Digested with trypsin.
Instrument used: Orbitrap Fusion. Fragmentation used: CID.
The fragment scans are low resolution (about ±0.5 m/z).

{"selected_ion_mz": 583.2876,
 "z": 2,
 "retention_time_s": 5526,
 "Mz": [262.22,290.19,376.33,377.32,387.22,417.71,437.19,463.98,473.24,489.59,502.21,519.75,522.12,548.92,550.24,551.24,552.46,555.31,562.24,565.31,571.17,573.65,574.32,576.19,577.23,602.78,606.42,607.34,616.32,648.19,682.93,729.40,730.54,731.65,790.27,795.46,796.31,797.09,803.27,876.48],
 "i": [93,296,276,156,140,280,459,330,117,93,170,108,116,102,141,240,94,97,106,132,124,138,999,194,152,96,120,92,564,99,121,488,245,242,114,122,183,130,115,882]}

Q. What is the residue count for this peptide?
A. The peptide has 9 residues.

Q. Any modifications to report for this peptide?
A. Yes, it carries carbamidomethylation on C1.

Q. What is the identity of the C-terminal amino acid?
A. R, that is, arginine.

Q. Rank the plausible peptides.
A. C[Carbamidomethyl]EFINDLVR (near certain)

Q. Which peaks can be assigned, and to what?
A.
- 574.32: prec-H2O^2
- 876.48: y7
- 616.32: y5
- 729.40: y6
- 437.19: b3
- 290.19: b2
- 730.54: y6+i
- 502.21: y4
- 550.24: b4
- 387.22: y3

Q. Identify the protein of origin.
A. Multisubstrate pseudouridine synthase 7 (PAPYR_1242, A0ABQ8USG0), residues 874 to 882.

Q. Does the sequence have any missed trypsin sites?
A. No.